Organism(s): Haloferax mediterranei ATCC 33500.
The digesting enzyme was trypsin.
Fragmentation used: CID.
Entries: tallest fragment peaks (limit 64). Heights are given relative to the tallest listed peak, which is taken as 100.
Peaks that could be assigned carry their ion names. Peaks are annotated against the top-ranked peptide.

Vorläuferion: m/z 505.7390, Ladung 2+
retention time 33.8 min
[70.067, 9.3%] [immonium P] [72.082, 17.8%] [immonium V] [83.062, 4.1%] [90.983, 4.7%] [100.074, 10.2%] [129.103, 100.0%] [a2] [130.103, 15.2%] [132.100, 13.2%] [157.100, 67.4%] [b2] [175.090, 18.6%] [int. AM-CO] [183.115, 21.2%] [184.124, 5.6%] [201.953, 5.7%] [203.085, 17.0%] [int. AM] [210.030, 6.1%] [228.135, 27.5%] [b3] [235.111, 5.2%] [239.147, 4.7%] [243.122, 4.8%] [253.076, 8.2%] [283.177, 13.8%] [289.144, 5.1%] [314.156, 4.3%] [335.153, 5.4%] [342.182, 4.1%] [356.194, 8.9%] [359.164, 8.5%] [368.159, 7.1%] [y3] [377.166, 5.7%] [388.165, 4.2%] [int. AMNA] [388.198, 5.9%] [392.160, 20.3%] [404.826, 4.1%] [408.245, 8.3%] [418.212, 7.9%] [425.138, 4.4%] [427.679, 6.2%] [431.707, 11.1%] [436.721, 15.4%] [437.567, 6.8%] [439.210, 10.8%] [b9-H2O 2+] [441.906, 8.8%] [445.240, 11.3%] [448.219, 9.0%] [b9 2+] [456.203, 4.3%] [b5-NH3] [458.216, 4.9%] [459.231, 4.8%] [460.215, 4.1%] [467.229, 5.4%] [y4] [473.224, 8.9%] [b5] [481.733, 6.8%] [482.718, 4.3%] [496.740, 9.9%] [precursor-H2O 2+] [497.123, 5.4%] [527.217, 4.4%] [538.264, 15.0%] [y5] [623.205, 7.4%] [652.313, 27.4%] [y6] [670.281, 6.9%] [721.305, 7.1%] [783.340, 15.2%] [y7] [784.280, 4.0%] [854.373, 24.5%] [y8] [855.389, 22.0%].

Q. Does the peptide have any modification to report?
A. No reportable modification.

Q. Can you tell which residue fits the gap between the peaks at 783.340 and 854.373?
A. The gap comes to 71.033. The residue that fits is alanine (A), residue mass 71.037.

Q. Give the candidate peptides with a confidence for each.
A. GVAMNAVDHP (confidence 99%)

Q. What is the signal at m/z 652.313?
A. At m/z 652.313: y6, corresponding to the last 6 residues (NAVDHP), charge 1+.

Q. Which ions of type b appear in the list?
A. b2, b3, b5 and b9.